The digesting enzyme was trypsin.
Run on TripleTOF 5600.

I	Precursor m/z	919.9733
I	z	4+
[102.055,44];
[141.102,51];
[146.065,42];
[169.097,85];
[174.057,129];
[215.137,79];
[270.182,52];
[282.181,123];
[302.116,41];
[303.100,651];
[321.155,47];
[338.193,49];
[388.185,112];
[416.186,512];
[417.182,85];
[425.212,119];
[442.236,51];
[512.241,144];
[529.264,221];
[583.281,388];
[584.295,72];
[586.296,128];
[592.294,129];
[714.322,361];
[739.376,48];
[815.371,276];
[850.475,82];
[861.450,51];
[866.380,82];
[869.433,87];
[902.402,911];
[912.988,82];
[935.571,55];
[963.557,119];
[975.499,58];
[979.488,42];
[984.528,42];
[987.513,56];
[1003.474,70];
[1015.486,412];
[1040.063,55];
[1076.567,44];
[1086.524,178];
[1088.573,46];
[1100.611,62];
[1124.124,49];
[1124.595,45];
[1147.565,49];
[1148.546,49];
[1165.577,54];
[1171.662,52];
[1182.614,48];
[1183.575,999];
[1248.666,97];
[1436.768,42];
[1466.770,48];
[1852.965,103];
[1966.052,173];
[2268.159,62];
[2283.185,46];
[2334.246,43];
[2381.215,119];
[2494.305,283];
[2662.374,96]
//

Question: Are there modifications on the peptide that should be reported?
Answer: Yes, this peptide has acetylation on the N-terminus.

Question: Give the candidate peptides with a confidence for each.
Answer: (ac)-MELLGSTLTATYAHPRPTPTSLLPAISTMASSYR
Confidence: 0.99

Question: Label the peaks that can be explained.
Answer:
| m/z | ion |
|---|---|
| 102.055 | Imm-E |
| 141.102 | int(PA-CO) |
| 146.065 | a_1 |
| 169.097 | int(PA) |
| 174.057 | b_1 |
| 215.137 | int(TL) |
| 282.181 | int(LPA) |
| 303.100 | b_2 |
| 321.155 | y_2-NH3 |
| 388.185 | a_3 |
| 416.186 | b_3 |
| 425.212 | y_3 |
| 512.241 | y_4 |
| 529.264 | b_4 |
| 583.281 | y_5 |
| 586.296 | b_5 |
| 592.294 | y_11(2+) |
| 714.322 | y_6 |
| 815.371 | y_7 |
| 869.433 | b_8-H2O |
| 902.402 | y_8 |
| 1015.486 | y_9 |
| 1086.524 | y_10 |
| 1165.577 | y_11-H2O |
| 1182.614 | b_22-NH3(2+) |
| 1183.575 | y_11 |
| 2268.159 | b_21 |
| 2283.185 | y_21 |
| 2381.215 | b_22 |
| 2494.305 | b_23 |
| 2662.374 | b_25 |

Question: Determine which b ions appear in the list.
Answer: b1, b2, b3, b4, b5, b21, b22, b23 and b25.